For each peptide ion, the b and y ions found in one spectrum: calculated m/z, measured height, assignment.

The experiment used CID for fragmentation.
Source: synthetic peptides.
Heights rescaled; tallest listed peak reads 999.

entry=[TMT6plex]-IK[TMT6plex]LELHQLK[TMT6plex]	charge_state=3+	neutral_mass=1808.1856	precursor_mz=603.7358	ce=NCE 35
m/z	intensidade	atribuição
188.642	30	y(1)^2
245.184	10	y(2)^2
343.254	200	b(1)
350.760	50	b(2)^2
376.276	589	y(1)
377.742	260	y(4)^2
407.302	80	b(3)^2
434.284	130	y(5)^2
471.823	999	b(4)^2
489.360	689	y(2)
498.806	20	y(6)^2
528.365	430	b(5)^2
555.348	20	y(7)^2
596.895	559	b(6)^2
617.418	529	y(3)
660.924	749	b(7)^2
700.512	30	b(2)
717.466	340	b(8)^2
733.977	170	y(8)^2
754.477	240	y(4)
813.596	50	b(3)
867.561	150	y(5)
942.639	260	b(4)
996.604	30	y(6)
1055.723	140	b(5)
1109.688	20	y(7)
1192.782	20	b(6)

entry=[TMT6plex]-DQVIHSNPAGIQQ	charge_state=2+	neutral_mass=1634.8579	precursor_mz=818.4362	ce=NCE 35
m/z	intensidade	atribuição
275.135	30	y(2)
345.197	50	b(1)
445.241	30	y(4)
455.253	20	b(6)^2
473.256	50	b(2)
512.275	120	b(7)^2
560.801	80	b(8)^2
572.324	150	b(3)
582.312	40	y(11)^2
596.320	260	b(9)^2
613.330	470	y(6)
624.830	589	b(10)^2
681.372	579	b(11)^2
685.408	370	b(4)
727.373	60	y(7)
745.402	999	b(12)^2
822.467	70	b(5)
909.499	150	b(6)
951.464	160	y(9)
1023.542	679	b(7)
1064.548	50	y(10)
1120.595	20	b(8)
1163.617	20	y(11)
1191.632	130	b(9)
1248.653	60	b(10)
1291.675	20	y(12)
1361.737	280	b(11)

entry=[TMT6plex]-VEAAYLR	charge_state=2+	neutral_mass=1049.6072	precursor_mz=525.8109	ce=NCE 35
m/z	intensidade	atribuição
175.119	529	y(1)
288.203	80	y(2)
329.239	160	b(1)
361.695	40	y(6)^2
451.266	40	y(3)
458.281	390	b(2)
529.318	40	b(3)
593.341	410	y(5)
600.355	460	b(4)
722.383	390	y(6)
763.419	959	b(5)
876.503	999	b(6)

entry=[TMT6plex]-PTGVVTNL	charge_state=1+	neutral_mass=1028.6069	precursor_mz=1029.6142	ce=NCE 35
m/z	intensidade	atribuição
428.271	120	b(2)
485.292	340	b(3)
584.361	919	b(4)
683.429	999	b(5)
784.477	559	b(6)
898.520	799	b(7)

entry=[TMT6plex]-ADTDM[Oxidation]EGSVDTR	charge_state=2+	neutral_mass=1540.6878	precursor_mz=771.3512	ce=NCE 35
m/z	intensidade	atribuição
276.167	759	y(2)
301.207	70	b(1)
391.194	40	y(3)
416.234	460	b(2)
490.262	20	y(4)
517.282	50	b(3)
577.294	30	y(5)
632.309	999	b(4)
634.315	350	y(6)
779.344	20	b(5)
908.387	200	b(6)
910.393	509	y(8)
965.408	40	b(7)
1025.420	40	y(9)
1052.440	40	b(8)
1126.468	310	y(10)
1151.509	80	b(9)
1241.495	70	y(11)
1266.536	929	b(10)
1367.583	50	b(11)